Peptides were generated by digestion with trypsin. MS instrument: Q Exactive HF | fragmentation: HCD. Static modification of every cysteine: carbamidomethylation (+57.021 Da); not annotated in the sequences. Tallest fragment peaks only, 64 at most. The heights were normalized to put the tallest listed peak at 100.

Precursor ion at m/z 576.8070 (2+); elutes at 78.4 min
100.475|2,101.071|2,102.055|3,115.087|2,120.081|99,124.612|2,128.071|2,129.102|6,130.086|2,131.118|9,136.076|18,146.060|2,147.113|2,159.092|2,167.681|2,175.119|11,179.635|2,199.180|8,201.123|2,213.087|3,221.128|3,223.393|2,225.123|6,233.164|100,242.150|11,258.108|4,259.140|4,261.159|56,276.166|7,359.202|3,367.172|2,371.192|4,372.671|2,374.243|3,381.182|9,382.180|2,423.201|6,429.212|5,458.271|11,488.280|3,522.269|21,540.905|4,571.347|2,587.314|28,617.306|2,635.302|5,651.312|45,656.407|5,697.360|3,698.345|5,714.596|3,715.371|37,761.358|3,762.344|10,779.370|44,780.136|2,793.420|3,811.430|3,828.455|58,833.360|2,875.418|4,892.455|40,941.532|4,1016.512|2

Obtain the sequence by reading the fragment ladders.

The precursor is at m/z 576.8070, its charge is 2+, and its neutral mass is 1151.599 Da.

Take water plus a proton (19.018) as the start and read the y series from the C-terminus:
y1 175.119: +156.101 = R
y2 276.166: +101.047 = T
y3 423.201: +147.035 = M(+15.99)
y4 522.269: +99.068 = V
y5 651.312: +129.043 = E
y6 779.370: +128.058 = Q
y7 892.455: +113.085 = L/I
Subtract the last y ion from the whole peptide (MH+): 260.15 = possibly F + L/I

b series, N-terminal residue first, counted from a proton (1.007):
b2 261.159: +260.152 = possibly F + L/I
b3 374.243: +113.084 = L/I

Result: [260.152]LQEVM(ox)TR, incomplete where a mass is shown. L = Leu or Ile.

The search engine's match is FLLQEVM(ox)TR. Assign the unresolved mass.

260.152 Da is FL, whose residues add up to 260.152.
Whole peptide: calculated 1151.601 Da, measured 1151.599.

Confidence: 0.99
Fragment matches: a2 (233.164), imm F (120.081), y7-CH4SO (828.455), b2 (261.159), y5 (651.312), y6 (779.370), y7 (892.455), y6-CH4SO (715.371), y5-CH4SO (587.314), y4 (522.269), y1 (175.119), int LQ (242.150), y4-CH4SO (458.271), y6-NH3 (762.344), y6-H2O++ (381.182), y2 (276.166), y3 (423.201), y2-NH3 (259.140), int QE (258.108), int LQE (371.192), y6-H2O (761.358), b3 (374.243), y3-CH4SO (359.202), imm E (102.055), imm Q (101.071)